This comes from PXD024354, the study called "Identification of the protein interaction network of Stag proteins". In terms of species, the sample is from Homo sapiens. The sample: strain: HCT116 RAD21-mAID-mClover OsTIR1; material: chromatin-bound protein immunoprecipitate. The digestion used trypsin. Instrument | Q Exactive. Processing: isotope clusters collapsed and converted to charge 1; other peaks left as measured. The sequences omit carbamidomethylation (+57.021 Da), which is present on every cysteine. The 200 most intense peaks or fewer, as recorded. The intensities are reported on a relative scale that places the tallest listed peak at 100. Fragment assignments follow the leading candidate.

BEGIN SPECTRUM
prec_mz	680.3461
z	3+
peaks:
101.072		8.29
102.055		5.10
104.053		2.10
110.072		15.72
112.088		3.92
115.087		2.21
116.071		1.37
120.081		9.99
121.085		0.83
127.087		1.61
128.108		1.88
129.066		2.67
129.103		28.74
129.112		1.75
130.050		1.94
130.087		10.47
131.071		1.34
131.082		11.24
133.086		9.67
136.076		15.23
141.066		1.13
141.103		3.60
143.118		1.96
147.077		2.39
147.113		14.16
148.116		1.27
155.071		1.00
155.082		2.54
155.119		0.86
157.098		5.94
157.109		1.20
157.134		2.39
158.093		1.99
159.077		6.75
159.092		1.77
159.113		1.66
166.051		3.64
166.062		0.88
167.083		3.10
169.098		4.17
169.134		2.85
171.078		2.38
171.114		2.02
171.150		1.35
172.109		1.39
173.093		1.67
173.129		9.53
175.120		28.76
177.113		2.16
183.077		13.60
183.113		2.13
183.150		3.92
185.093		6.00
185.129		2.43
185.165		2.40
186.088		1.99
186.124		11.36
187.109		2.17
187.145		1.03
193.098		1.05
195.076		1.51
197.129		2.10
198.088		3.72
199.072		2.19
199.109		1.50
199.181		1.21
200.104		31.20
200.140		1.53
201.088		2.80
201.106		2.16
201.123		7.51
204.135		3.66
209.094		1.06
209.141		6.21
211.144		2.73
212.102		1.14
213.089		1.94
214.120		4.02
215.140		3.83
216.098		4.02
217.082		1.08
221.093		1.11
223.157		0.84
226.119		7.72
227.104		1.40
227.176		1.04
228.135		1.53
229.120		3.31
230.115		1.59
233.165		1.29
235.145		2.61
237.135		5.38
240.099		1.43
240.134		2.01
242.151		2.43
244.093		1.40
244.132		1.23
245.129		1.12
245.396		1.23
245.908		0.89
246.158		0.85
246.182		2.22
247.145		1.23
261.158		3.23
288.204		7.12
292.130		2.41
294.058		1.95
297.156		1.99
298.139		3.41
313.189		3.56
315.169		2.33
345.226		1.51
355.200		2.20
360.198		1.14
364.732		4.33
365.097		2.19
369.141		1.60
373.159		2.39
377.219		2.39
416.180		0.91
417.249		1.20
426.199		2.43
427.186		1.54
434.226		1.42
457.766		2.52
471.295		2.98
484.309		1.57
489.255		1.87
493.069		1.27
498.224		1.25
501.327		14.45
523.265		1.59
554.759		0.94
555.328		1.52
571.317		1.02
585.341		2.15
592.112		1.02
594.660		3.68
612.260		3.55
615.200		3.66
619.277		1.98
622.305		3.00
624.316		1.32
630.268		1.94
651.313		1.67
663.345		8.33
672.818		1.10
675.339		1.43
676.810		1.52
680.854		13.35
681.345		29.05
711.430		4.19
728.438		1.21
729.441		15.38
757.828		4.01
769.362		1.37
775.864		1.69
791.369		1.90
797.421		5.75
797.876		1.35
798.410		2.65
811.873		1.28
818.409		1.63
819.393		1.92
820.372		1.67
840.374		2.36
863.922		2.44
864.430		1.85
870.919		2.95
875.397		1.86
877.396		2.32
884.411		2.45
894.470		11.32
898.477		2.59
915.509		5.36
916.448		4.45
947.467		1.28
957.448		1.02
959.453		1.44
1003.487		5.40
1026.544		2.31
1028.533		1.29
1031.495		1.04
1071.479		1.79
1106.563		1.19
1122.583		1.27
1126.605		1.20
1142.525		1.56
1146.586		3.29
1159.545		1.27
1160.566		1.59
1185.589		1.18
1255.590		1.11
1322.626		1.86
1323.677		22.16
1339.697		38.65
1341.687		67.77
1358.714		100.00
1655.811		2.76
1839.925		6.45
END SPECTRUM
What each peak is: 147.113 y1 | 246.182 y2 | 471.295 y4 | 585.341 y5 | 819.393 y7 | 916.448 y8 | 1003.487 y9 | 1322.626 y12 | 1655.811 y15 | 863.922 y16++ | 1839.925 y17 | 200.104 b2 | 313.189 b3 | 129.103 y1-H2O | 130.087 y1-NH3 | 183.077 b2-NH3 | 1106.563 b11-NH3 | 172.109 a2 | 101.072 Q immonium | 136.076 Y immonium | 148.116 y1 iso1 | 201.106 b2 iso1 | 864.430 y16++ iso1
Assignment: AQIAGYLYGVSPPDNPQVK plus a sodium ion in place of a proton (+21.982 Da), site not determined (0.90)
Protein match: Pre-mRNA-processing-splicing factor 8 (PRPF8, Q6P2Q9) | Location: 2122-2140 | Taxon: Homo sapiens | Measured neutral mass: 2038.016 Da